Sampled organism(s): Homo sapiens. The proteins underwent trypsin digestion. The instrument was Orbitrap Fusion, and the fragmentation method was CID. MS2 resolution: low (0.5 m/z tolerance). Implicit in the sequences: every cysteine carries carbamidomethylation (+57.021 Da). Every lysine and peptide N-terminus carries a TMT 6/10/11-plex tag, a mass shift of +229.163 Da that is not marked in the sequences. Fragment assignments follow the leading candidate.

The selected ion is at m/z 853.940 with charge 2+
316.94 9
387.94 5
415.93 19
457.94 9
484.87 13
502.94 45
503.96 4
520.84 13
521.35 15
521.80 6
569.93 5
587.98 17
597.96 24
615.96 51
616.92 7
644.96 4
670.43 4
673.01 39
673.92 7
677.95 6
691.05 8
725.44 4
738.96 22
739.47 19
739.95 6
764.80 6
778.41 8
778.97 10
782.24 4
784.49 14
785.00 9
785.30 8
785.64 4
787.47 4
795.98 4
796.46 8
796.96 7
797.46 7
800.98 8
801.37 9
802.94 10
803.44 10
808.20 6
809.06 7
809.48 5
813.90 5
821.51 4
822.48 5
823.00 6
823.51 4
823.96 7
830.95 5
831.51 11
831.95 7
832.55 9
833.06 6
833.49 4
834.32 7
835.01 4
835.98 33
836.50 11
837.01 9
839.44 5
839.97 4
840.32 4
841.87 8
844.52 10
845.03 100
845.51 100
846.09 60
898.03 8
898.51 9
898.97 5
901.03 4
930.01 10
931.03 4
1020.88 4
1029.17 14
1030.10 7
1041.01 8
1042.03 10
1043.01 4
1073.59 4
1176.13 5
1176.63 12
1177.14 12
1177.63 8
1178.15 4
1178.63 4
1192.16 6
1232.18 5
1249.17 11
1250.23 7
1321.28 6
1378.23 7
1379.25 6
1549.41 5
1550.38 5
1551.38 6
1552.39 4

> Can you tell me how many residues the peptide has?
The peptide has 13 residues.

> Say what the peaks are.
y5 = 677.95; y11 = 1249.17; y12 +E = 1378.23; b2 +VE = 457.94; b5 +GGT = 673.01; b7 +WA = 930.01; b8 +V = 1029.17; b10 +YE = 1321.28; y11-NH3 = 1232.18; y11-H2O++ = 615.96; a5 = 644.96; parent-H2O++ = 845.03; parent-NH3++ = 845.51; b5 M+1 = 673.92; b7 M+1 = 931.03; b8 M+1 = 1030.10; y11 M+1 = 1250.23; y12 M+1 = 1379.25

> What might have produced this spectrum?
#1 VEGGTWAVYERPN (prob. 90%)

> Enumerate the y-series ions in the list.
y5, y11 and y12.

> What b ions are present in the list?
b2, b5, b7, b8 and b10.

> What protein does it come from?
Gamma-crystallin S (CRYGS, P22914), residues 42 to 54.

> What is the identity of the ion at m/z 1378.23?
m/z 1378.23 = y12; the last 12 residues (EGGTWAVYERPN), charge 1+.